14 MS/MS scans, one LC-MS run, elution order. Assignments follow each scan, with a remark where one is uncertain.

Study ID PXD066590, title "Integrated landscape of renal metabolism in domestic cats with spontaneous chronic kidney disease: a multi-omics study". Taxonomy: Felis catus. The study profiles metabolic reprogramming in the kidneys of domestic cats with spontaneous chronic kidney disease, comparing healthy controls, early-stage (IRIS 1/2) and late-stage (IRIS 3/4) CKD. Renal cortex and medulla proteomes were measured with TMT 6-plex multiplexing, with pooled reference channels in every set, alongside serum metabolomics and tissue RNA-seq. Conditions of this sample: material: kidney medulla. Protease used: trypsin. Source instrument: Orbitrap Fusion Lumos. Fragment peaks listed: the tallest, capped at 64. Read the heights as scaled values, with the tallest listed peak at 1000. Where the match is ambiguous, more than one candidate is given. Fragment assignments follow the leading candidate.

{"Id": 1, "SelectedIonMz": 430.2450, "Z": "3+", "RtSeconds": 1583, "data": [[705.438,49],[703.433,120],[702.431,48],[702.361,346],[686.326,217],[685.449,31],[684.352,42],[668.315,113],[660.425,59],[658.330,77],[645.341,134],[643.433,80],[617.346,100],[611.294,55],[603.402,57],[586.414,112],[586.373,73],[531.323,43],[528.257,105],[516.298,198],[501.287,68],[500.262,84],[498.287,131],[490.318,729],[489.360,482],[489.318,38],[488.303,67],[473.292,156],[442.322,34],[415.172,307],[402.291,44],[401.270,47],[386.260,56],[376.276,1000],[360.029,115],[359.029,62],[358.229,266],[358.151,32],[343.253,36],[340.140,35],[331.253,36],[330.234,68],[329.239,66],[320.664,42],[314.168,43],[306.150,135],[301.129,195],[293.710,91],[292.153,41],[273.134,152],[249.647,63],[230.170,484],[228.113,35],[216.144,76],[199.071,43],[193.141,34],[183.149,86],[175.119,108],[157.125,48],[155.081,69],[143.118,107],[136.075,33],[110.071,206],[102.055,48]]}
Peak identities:
  376.28 y1
  490.32 y2
  603.40 y3
  660.43 y4
  301.13 b2
  358.15 b3
  415.17 b4
  528.26 b5
  686.33 b7
  473.29 y2-NH3
  586.37 y3-NH3
  340.14 b3-H2O
  611.29 b6-H2O
  306.15 b6-H2O^2
  668.32 b7-H2O
  273.13 a2
  500.26 a5
  658.33 a7
  110.07 immonium H
  136.08 immonium Y
  230.17 whole tag
Potential peptides:
#1 HYGGLTGLNK[TMT6plex]	0.99
Molecular formula: C55[13C]4H94N15[15N]O16; Monoisotopic mass: 1287.7138 Da; Cleavages seen: 8 of 9; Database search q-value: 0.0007; Precursor neutral mass: 1287.713 Da; Order not fixed by the main ion series: H1-Y2

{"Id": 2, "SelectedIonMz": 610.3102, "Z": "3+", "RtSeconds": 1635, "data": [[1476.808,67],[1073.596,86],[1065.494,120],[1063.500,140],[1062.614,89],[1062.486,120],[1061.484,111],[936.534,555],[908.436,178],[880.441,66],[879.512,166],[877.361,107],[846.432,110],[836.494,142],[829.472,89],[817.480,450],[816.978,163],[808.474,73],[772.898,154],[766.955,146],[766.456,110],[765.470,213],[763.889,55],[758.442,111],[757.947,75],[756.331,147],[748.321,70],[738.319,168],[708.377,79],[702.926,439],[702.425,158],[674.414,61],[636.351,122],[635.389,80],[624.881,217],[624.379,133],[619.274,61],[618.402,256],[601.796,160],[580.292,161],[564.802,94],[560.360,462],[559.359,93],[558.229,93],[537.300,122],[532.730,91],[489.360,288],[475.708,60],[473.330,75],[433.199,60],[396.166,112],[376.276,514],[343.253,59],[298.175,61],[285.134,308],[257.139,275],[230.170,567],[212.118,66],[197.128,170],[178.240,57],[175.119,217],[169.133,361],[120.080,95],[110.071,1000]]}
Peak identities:
  376.28 y1
  489.36 y2
  618.40 y3
  765.47 y4
  879.51 y5
  936.53 y6
  1073.60 y7
  537.30 y7^2
  636.35 y9^2
  708.38 y11^2
  772.90 y12^2
  846.43 y13^2
  285.13 b2
  558.23 b5
  756.33 b7
  475.71 b9^2
  532.73 b10^2
  763.89 y12-H2O^2
  396.17 b3-H2O
  738.32 b7-H2O
  257.14 a2
  110.07 immonium H
  120.08 immonium F
  230.17 whole tag
Potential peptides:
#1 HFEGSPTHGNFELK[TMT6plex]	0.99
Molecular formula: C80[13C]4H122N21[15N]O24; Monoisotopic mass: 1827.9107 Da; Cleavages seen: 11 of 13; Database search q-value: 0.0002; Precursor neutral mass: 1827.909 Da; Order not fixed by the main ion series: G4-S5, P6-T7

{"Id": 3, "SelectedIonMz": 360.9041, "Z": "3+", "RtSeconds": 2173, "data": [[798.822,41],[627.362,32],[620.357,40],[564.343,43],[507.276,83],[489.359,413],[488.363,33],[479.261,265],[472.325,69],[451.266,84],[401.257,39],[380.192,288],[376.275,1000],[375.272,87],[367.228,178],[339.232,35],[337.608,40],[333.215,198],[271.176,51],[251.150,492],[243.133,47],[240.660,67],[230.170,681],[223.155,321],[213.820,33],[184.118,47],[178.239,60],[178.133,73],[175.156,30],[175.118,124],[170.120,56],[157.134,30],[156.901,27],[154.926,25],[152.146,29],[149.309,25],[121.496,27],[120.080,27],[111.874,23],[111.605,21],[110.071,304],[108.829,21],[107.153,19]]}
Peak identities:
  376.28 y1
  489.36 y2
  472.33 y6^2
  251.15 b2
  380.19 b3
  479.26 b4
  223.16 a2
  451.27 a4
  243.13 int(LE)
  110.07 immonium H
  230.17 whole tag
Potential peptides:
#1 HLEVLIK[TMT6plex]	0.99
Molecular formula: C48[13C]4H90N11[15N]O12; Monoisotopic mass: 1079.6906 Da; Cleavages seen: 6 of 6; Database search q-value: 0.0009; Precursor neutral mass: 1079.690 Da; Order not fixed by the main ion series: none

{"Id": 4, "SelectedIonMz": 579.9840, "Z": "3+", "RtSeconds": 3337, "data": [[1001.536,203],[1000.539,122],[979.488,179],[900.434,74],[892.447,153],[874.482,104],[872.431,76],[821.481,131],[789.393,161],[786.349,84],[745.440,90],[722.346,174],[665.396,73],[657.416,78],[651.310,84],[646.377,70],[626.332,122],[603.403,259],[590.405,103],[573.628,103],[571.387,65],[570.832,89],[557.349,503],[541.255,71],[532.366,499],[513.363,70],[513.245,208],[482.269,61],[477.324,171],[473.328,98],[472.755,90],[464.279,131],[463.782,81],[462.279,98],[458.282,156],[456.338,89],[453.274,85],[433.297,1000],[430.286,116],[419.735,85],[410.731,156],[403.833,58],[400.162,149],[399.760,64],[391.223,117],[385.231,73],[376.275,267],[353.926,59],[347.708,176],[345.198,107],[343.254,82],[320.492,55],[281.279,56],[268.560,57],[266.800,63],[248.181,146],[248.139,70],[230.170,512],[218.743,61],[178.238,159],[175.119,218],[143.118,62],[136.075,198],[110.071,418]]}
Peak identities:
  376.28 y1
  433.30 y2
  532.37 y3
  603.40 y4
  400.16 b3
  513.25 b4
  626.33 b5
  789.39 b6
  872.43 b7-H2O
  110.07 immonium H
  136.08 immonium Y
  230.17 whole tag
Potential peptides:
#1 FDHILYTGSTAVGK[TMT6plex]	0.99
Molecular formula: C77[13C]4H125N18[15N]O23; Monoisotopic mass: 1736.9300 Da; Cleavages seen: 8 of 13; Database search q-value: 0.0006; Precursor neutral mass: 1736.930 Da; Order not fixed by the main ion series: F1-H3, T7-T10

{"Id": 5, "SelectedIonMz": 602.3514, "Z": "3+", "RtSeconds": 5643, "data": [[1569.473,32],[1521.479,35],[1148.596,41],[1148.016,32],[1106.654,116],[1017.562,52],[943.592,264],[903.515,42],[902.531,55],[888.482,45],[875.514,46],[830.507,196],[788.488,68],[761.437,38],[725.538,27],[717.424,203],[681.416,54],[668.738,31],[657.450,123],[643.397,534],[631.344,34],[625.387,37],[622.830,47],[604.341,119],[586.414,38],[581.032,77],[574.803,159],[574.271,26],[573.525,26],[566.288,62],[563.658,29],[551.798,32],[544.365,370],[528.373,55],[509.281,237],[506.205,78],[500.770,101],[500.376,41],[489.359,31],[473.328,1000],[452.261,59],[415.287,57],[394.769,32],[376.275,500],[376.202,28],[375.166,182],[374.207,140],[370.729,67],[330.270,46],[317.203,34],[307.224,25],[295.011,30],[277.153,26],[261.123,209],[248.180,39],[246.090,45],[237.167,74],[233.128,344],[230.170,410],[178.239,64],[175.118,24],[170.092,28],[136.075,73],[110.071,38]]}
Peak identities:
  376.28 y1
  473.33 y2
  237.17 y2^2
  544.37 y3
  657.45 y4
  788.49 y5
  902.53 y6
  415.29 b2
  528.37 b3
  643.40 b4
  370.73 b5^2
  903.52 b6
  452.26 b6^2
  1017.56 b7
  509.28 b7^2
  1148.60 b8
  574.80 b8^2
  631.34 b9^2
  625.39 b4-H2O
  500.77 b7-NH3^2
  566.29 b8-NH3^2
  622.83 b9-NH3^2
  330.27 a1
  500.38 a3
  875.51 a6
  233.13 int(PY-CO)
  246.09 int(NM)
  261.12 int(PY)
  375.17 int(PYN)
  506.21 int(PYNM)
  136.08 immonium Y
  230.17 whole tag
Potential peptides:
#1 K[TMT6plex]GLDPYNMLAPK[TMT6plex]	0.80
#2 [TMT6plex]-KGLDPYNMLAPK[TMT6plex]	0.20
Too few site-determining ions to place the modification firmly.
Precursor neutral mass: 1804.032 Da

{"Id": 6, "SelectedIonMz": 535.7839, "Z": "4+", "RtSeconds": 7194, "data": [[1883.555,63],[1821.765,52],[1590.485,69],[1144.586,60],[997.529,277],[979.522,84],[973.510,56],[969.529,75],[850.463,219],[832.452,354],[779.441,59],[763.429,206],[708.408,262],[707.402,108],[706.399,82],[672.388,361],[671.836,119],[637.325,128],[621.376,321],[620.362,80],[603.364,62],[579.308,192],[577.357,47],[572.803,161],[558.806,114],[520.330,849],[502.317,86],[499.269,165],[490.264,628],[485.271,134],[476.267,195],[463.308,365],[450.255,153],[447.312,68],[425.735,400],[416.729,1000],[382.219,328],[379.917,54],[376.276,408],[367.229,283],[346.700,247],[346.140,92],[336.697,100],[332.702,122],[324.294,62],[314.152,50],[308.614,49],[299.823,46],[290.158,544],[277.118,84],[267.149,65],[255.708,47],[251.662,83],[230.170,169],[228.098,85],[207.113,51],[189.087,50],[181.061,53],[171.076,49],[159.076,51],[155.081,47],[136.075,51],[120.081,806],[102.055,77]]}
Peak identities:
  376.28 y1
  463.31 y2
  520.33 y3
  621.38 y4
  708.41 y5
  779.44 y6
  367.23 b1
  579.31 b3
  290.16 b3^2
  346.70 b4^2
  763.43 b5
  382.22 b5^2
  850.46 b6
  425.74 b6^2
  997.53 b7
  499.27 b7^2
  572.80 b8^2
  637.33 b9^2
  502.32 y3-H2O
  251.66 y3-H2O^2
  603.36 y4-H2O
  832.45 b6-H2O
  416.73 b6-H2O^2
  979.52 b7-H2O
  490.26 b7-H2O^2
  671.84 b10-H2O^2
  969.53 a7
  159.08 int(AS)
  171.08 int(ST-H2O)
  189.09 int(ST)
  277.12 int(FE)
  102.06 immonium E
  120.08 immonium F
  230.17 whole tag
Potential peptides:
#1 [TMT6plex]-HPDLASFFESASTGSK[TMT6plex] with an M+1 precursor	0.99
Molecular formula: C90[13C]8H149N21[15N]2O30; Monoisotopic mass: 2138.1050 Da; Cleavages seen: 14 of 15; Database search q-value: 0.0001; Precursor neutral mass: 2139.106 Da (M+1 peak); Order not fixed by the main ion series: P2-D3

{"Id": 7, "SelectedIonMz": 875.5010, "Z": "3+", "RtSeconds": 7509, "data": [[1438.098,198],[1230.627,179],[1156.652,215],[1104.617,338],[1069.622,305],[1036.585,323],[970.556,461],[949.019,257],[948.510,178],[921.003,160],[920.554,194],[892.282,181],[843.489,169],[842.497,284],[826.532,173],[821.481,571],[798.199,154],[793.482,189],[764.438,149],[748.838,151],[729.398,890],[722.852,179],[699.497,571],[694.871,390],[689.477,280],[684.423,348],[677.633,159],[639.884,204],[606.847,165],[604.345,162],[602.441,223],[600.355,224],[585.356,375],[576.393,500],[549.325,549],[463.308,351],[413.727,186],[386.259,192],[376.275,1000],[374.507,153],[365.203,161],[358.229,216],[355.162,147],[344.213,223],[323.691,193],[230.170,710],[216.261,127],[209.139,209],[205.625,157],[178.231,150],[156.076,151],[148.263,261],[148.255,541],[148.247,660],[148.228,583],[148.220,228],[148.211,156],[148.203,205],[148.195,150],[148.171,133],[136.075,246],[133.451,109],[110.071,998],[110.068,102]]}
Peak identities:
  376.28 y1
  602.44 y3
  699.50 y4
  639.88 y9^2
  344.21 b1
  585.36 b3
  684.42 b4
  821.48 b5
  920.55 b6
  355.16 int(PQE)
  110.07 immonium H
  136.08 immonium Y
  230.17 whole tag
Potential peptides:
#1 [TMT6plex]-NQIVHVPQEAYDSTLPLIK[TMT6plex] with an M+1 precursor	0.95
Molecular formula: C114[13C]8H197N27[15N]2O34; Monoisotopic mass: 2622.4787 Da; Cleavages seen: 9 of 18; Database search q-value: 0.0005; Precursor neutral mass: 2623.481 Da (M+1 peak); Order not fixed by the main ion series: Q2-I3, P7-A10, Y11-L15
Probably mixed in: [TMT6plex]-GVYPPVQVHVTLGNEDLTVK[TMT6plex] (3+, m/z 875.17): b2 386.26, b3 549.33, y3 576.39, y4 689.48, b6 842.50, b7 970.56, b8 1069.62, y8 1104.62

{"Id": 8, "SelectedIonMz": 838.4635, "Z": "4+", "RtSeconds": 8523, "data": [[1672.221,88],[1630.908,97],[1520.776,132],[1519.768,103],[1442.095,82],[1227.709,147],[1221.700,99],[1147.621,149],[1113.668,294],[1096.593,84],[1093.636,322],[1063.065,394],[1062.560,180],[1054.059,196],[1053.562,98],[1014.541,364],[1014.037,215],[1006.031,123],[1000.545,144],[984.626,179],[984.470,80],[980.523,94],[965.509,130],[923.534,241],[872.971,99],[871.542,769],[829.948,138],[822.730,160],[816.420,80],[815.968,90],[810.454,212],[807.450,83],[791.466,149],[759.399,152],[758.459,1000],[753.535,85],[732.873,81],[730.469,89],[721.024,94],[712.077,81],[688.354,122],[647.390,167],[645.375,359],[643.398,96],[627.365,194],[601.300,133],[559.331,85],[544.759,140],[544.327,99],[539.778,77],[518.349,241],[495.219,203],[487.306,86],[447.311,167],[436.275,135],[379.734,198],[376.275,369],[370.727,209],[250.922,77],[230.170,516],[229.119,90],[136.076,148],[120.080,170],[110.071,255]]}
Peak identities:
  376.28 y1
  447.31 y2
  518.35 y3
  647.39 y4
  810.45 y5
  923.53 y6
  1093.64 y8
  1221.70 y9
  872.97 y14^2
  965.51 y16^2
  1014.04 y17^2
  1062.56 y18^2
  487.31 b3
  544.33 b4
  645.38 b5
  758.46 b6
  871.54 b7
  984.63 b8
  1113.67 b9
  1227.71 b10
  1053.56 y18-H2O^2
  1054.06 y18-NH3^2
  627.37 b5-H2O
  730.47 a6
  495.22 int(PPGQN[Deamidated])
  110.07 immonium H
  136.08 immonium Y
  230.17 whole tag
  1014.54 y17^2 iso1
  1063.07 y18^2 iso1
Potential peptides:
#1 [TMT6plex]-GTVGTLLLENPPGQN[Deamidated]GLTHQGLLYEAAK[TMT6plex]	0.98
Molecular formula: C144[13C]8H246N36[15N]2O46; Monoisotopic mass: 3349.8288 Da; Cleavages seen: 19 of 27; Precursor neutral mass: 3349.825 Da; Order not fixed by the main ion series: G1-V3, G13-Q14, N15-H19, G21-L22

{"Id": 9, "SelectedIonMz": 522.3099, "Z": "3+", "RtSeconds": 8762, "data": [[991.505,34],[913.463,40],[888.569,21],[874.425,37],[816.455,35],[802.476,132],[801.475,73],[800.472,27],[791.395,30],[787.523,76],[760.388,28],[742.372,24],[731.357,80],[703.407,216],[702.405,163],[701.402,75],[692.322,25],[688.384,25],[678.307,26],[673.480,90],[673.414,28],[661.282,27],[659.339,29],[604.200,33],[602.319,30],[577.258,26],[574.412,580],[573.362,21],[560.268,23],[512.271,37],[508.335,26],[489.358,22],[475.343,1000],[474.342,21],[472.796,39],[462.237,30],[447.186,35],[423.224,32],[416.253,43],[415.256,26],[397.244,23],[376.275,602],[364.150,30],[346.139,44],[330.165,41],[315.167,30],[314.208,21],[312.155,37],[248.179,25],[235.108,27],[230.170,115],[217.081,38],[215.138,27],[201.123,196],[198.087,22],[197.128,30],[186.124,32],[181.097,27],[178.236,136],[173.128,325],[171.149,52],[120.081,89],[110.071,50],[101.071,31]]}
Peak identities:
  376.28 y1
  475.34 y2
  574.41 y3
  673.48 y4
  787.52 y5
  888.57 y6
  201.12 b2
  314.21 b3
  415.26 b4
  991.51 b9
  397.24 b4-H2O
  512.27 b5-H2O
  659.34 b6-H2O
  760.39 b7-H2O
  874.43 b8-H2O
  173.13 a2
  197.13 int(LT-H2O)
  215.14 int(LT)
  217.08 int(TD)
  312.16 int(LTD-H2O)
  315.17 int(TNV)
  330.17 int(LTD)
  346.14 int(TDF-H2O)
  364.15 int(TDF)
  462.24 int(FTNV)
  120.08 immonium F
  230.17 whole tag
Potential peptides:
#1 SLLTDFTNVVVK[TMT6plex]	0.99
Molecular formula: C69[13C]4H122N15[15N]O21; Monoisotopic mass: 1563.9075 Da; Cleavages seen: 9 of 11; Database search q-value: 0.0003; Precursor neutral mass: 1563.908 Da; Order not fixed by the main ion series: S1-L2, D5-F6

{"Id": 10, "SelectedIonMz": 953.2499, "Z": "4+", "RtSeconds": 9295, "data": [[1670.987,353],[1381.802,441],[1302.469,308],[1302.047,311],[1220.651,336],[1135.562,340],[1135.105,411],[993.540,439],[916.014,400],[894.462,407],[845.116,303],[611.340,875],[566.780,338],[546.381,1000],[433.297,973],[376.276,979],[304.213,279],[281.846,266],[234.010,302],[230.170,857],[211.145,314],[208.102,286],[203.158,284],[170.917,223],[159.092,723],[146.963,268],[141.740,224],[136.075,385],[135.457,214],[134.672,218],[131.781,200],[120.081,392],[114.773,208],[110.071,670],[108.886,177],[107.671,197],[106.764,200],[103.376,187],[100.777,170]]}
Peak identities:
  376.28 y1
  433.30 y2
  546.38 y3
  611.34 b3
  993.54 b6
  110.07 immonium H
  120.08 immonium F
  136.08 immonium Y
  159.09 immonium W
  230.17 whole tag
Potential peptides:
#1 [TMT6plex]-YFAPWVGVAEDPVTGSAHAVLSSYWSQQLGK[TMT6plex] with an M+1 precursor	0.60
#2 something unlisted	0.40
Precursor neutral mass: 3808.970 Da (M+1 peak)

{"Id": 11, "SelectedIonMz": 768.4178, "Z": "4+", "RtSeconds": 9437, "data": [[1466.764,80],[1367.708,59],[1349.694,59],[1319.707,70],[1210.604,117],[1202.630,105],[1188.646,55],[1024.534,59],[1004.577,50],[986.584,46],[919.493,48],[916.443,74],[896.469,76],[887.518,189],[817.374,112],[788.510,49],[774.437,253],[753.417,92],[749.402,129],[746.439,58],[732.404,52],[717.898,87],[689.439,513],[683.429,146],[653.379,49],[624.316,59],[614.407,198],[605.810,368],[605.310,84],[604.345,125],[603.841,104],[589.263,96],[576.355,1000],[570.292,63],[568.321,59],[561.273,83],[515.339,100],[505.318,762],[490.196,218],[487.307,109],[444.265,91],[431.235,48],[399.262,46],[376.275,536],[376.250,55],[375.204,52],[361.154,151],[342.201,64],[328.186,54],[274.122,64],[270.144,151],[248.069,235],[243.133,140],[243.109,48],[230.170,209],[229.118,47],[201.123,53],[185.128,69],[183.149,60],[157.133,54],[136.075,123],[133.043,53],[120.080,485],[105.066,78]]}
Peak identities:
  376.28 y1
  568.32 b11^2
  603.84 b12^2
  653.38 b13^2
  717.90 b14^2
  753.42 b15^2
  487.31 y2-NH3
  120.08 immonium F
  133.04 immonium C(cam)
  136.08 immonium Y
  230.17 whole tag
  604.35 b12^2 iso1
Potential peptides:
#1 [TMT6plex]-GATGHLLGAAGAVEAAFTALAC[Carbamidomethyl]YYQK[TMT6plex] with an M+1 precursor	0.35
#2 [TMT6plex]-GATGHLLGAAGAVEAAFTALAC[Carbamidomethyl]YYQ[Deamidated]K[TMT6plex]	0.20
#3 something unlisted	0.45
Either deamidation, or the instrument picked a heavier isotope.
Precursor neutral mass: 3069.642 Da (M+1 peak)

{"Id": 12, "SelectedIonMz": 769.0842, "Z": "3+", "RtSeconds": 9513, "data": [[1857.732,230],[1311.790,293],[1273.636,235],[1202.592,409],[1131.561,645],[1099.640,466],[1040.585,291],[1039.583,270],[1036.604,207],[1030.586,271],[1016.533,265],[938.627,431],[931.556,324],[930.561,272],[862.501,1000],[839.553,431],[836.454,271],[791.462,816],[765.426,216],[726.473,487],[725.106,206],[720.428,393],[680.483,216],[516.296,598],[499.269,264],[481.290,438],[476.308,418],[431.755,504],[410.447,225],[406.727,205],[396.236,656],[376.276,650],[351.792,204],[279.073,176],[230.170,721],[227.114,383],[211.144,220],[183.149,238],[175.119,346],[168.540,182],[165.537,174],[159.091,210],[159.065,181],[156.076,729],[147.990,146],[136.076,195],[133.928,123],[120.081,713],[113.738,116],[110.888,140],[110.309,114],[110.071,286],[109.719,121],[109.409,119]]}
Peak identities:
  175.12 y1
  516.30 y4
  1016.53 y8
  1131.56 y9
  1202.59 y10
  1273.64 y11
  476.31 b2
  720.43 b4
  791.46 b5
  862.50 b6
  499.27 y4-NH3
  120.08 immonium F
  230.17 whole tag
Potential peptides:
#1 [TMT6plex]-FVPFAAVAAAN[Deamidated]C[Carbamidomethyl]INIPLMR	0.95
Molecular formula: C103[13C]4H170N25[15N]O26S2; Monoisotopic mass: 2304.2326 Da; Cleavages seen: 10 of 18; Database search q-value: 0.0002; Precursor neutral mass: 2304.231 Da; Order not fixed by the main ion series: F1-V2, P3-F4, V7-A8, C12-I15, P16-M18

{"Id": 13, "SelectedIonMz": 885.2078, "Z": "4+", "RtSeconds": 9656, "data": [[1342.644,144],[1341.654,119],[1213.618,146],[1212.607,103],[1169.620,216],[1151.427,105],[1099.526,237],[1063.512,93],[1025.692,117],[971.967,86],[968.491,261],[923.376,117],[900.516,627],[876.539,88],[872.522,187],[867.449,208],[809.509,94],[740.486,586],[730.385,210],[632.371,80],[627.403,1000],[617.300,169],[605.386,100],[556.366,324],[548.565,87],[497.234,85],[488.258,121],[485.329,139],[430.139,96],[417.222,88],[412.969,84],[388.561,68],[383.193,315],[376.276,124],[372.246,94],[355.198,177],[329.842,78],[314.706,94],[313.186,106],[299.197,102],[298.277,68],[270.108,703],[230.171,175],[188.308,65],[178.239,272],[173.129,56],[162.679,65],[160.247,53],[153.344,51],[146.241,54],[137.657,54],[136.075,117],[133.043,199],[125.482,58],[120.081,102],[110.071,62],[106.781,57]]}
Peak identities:
  417.22 y3
  488.26 y4
  617.30 y5
  730.39 y6
  867.45 y7
  968.49 y8
  1099.53 y9
  1212.61 y10
  1341.65 y11
  971.97 y17^2
  372.25 b2
  485.33 b3
  556.37 b4
  627.40 b5
  740.49 b6
  900.52 b7
  1169.62 b10
  872.52 a7
  270.11 int(PGD)
  313.19 int(IQA)
  383.19 int(PGDL)
  430.14 int(C[Carbamidomethyl]PGD)
  110.07 immonium H
  133.04 immonium C(cam)
  230.17 whole tag
  1213.62 y10 iso1
Potential peptides:
#1 [TMT6plex]-AALAALC[Carbamidomethyl]PGDLIQAINGESTELMTHLEAQNR with an M+1 precursor	0.99
Molecular formula: C147[13C]4H251N42[15N]O50S2; Monoisotopic mass: 3535.7966 Da; Cleavages seen: 17 of 30; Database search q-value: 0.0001; Precursor neutral mass: 3536.802 Da (M+1 peak); Order not fixed by the main ion series: A1-A2, P8-D10, L11-A14, I15-T20, Q29-R31

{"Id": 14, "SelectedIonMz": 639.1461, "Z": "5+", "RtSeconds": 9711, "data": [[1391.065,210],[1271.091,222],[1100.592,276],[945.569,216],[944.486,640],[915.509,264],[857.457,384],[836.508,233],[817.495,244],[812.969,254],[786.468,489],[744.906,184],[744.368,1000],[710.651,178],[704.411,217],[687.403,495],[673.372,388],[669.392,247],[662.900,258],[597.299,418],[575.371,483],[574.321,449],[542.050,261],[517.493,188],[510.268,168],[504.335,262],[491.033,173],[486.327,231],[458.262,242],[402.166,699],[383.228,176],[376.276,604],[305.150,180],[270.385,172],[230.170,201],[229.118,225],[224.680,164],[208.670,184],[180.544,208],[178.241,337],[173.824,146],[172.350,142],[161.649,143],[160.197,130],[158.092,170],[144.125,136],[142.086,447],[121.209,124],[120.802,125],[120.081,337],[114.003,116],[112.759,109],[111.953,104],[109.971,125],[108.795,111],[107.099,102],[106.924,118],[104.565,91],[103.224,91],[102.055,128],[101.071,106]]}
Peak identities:
  376.28 y1
  504.34 y2
  575.37 y3
  704.41 y4
  817.50 y5
  945.57 y7
  574.32 b3
  687.40 b4
  786.47 b5
  915.51 b6
  1100.59 b8
  486.33 y2-H2O
  669.39 b4-H2O
  101.07 immonium Q
  102.06 immonium E
  120.08 immonium F
  230.17 whole tag
Potential peptides:
#1 [TMT6plex]-AWSIVEANVAC[Carbamidomethyl]LELGFQQGALEAQK[TMT6plex] with an M+1 precursor	0.90
Molecular formula: C137[13C]8H230N34[15N]2O42S; Monoisotopic mass: 3189.6898 Da; Cleavages seen: 11 of 24; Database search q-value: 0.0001; Precursor neutral mass: 3190.694 Da (M+1 peak); Order not fixed by the main ion series: A1-S3, A7-N8, V9-Q18, G19-A20